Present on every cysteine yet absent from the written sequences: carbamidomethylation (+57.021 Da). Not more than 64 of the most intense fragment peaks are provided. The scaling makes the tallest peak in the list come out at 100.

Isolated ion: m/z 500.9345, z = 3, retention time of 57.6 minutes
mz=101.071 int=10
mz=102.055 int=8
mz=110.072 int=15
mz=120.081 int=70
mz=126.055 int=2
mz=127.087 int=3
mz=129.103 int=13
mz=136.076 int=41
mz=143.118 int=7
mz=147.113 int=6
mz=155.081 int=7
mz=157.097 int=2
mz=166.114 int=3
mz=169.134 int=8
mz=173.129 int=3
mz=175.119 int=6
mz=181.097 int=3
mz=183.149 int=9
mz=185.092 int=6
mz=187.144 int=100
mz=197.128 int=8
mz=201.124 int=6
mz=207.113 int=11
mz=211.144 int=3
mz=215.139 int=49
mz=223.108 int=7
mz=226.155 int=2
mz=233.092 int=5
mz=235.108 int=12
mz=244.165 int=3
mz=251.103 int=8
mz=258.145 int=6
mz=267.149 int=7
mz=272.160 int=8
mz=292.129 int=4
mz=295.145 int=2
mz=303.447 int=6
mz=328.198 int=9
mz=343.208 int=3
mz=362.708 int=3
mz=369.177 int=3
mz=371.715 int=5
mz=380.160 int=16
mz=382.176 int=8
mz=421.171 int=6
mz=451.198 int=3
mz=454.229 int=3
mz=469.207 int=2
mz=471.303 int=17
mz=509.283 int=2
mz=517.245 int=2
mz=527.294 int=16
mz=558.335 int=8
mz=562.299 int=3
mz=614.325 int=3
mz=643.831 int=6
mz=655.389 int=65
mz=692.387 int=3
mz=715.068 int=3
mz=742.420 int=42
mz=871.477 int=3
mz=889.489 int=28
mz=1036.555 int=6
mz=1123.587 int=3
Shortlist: {"TLYSFFSPSPARK": "99%"}
Formula: C71H105N17O19
Source protein: Uracil-DNA glycosylase (UNG, P13051)
Residues: 6-18
Fragment annotation: 120.081 = immonium F, 129.103 = y1-H2O, 136.076 = immonium Y, 147.113 = y1, 157.097 = SP-CO internal, 185.092 = SP internal, 187.144 = a2, 197.128 = b2-H2O, 207.113 = SF-CO internal, 215.139 = b2, 223.108 = YS-CO internal, 233.092 = YS-H2O internal, 235.108 = SF internal, 251.103 = YS internal, 267.149 = FF-CO internal, 295.145 = FF internal, 328.198 = y6++, 362.708 = y7-H2O++, 369.177 = SPSP internal, 371.715 = y7++, 382.176 = SFF internal, 469.207 = SFFS internal, 471.303 = y4, 509.283 = PSPAR internal, 558.335 = y5, 562.299 = y10++, 643.831 = y11++, 655.389 = y6, 742.420 = y7, 871.477 = y8-H2O, 889.489 = y8, 1036.555 = y9, 1123.587 = y10

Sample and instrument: Organism(s): Homo sapiens. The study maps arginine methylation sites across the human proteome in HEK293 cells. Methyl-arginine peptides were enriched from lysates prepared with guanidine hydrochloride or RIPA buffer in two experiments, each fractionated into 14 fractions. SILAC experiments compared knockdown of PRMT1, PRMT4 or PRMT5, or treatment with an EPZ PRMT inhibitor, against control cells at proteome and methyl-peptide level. Conditions of this sample: strain: HEK293; material: cells; method: SILAC labelling; fraction: 01. Proteolysis was carried out with trypsin. The data were collected using HCD fragmentation.